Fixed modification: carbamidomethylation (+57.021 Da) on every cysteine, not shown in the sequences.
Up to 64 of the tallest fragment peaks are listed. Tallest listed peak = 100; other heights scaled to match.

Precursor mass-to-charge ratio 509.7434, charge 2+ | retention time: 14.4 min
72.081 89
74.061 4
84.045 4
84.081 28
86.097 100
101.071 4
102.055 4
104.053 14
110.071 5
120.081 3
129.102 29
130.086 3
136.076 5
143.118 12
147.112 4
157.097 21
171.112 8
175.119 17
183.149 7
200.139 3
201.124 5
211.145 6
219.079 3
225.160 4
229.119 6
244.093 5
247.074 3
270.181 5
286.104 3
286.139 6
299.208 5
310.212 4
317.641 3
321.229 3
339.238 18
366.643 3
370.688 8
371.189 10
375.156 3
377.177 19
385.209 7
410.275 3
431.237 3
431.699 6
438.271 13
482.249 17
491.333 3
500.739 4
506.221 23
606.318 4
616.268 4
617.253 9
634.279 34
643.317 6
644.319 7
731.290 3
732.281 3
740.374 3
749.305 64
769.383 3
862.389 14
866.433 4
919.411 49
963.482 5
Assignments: 175.119 (y1), 377.177 (y3), 506.221 (y4), 634.279 (y5), 317.641 (y5++), 749.305 (y6), 375.156 (y6++), 862.389 (y7), 431.699 (y7++), 919.411 (y8), 157.097 (b2), 270.181 (b3), 385.209 (b4), 616.268 (y5-H2O), 617.253 (y5-NH3), 731.290 (y6-H2O), 732.281 (y6-NH3), 366.643 (y6-NH3++), 129.102 (a2), 500.739 (p-H2O++), 143.118 (internal-GL-CO), 171.112 (internal-GL), 201.124 (internal-LD-CO), 229.119 (internal-LD), 244.093 (internal-DQ), 286.139 (internal-GLD), 72.081 (Imm-V), 84.045 (Imm-E-H2O), 86.097 (Imm-L/I), 101.071 (Imm-Q), 102.055 (Imm-E)
Peptide call: VGLDQESDR
Confidence in the match: 99%
Modified residues: none
Calculated mass: 1017.4727 Da
Intensity explained: 72%
Order taken from the database: S7-D8

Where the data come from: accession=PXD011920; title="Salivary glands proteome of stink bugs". Digestion protease: trypsin. Instrument = Q Exactive Plus.